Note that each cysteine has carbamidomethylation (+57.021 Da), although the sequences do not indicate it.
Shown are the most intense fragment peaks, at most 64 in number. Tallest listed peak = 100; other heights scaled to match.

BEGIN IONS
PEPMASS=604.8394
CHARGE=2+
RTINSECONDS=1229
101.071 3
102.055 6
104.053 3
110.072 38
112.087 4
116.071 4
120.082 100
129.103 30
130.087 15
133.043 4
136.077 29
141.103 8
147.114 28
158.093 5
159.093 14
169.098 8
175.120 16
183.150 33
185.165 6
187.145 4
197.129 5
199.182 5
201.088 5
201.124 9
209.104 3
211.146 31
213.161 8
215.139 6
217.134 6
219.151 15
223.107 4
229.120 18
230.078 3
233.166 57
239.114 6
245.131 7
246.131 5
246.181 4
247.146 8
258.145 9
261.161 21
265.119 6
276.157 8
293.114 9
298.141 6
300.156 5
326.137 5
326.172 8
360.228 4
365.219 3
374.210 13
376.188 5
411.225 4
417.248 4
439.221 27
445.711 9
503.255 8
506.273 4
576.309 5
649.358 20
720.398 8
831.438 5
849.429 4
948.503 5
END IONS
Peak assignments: Imm-E at 102.055, Imm-F at 120.082, y1-H2O at 129.103, y1-NH3 at 130.087, Imm-Y at 136.077, int. AP-CO at 141.103, y1 at 147.114, int. AP at 169.098, int. PI-CO at 183.150, int. EA at 201.088, int. VE-CO at 201.124, int. PI at 211.146, int. FV-CO at 219.151, int. VE at 229.120, a2 at 233.166, int. FV at 247.146, y2-H2O at 258.145, b2 at 261.161, int. YE-CO at 265.119, y2 at 276.157, int. YE at 293.114, int. EAP at 298.141, int. VEA at 300.156, b3 at 360.228, int. PIY at 374.210, int. FVE at 376.188, int. EAPI at 411.225, y3 at 439.221, int. PIYE at 503.255, y5 at 649.358, y6 at 720.398, y7-H2O at 831.438, y7 at 849.429, y8 at 948.503
Peptide call: IFVEAPIYEK
Match probability: 0.99
Mods: none | Formula: C59H89N11O16 | Calculated mass: 1207.6489 Da | Matched intensity: 74% | Cleavages seen: 7 of 9 | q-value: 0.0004 | Observed mass: 1207.664 Da

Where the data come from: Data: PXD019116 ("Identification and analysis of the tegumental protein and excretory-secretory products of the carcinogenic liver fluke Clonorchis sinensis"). Organisms in this study: Rattus norvegicus and Clonorchis sinensis. Recorded for this sample: time: adult stage. Protease: trypsin. The instrument was LTQ Orbitrap Elite.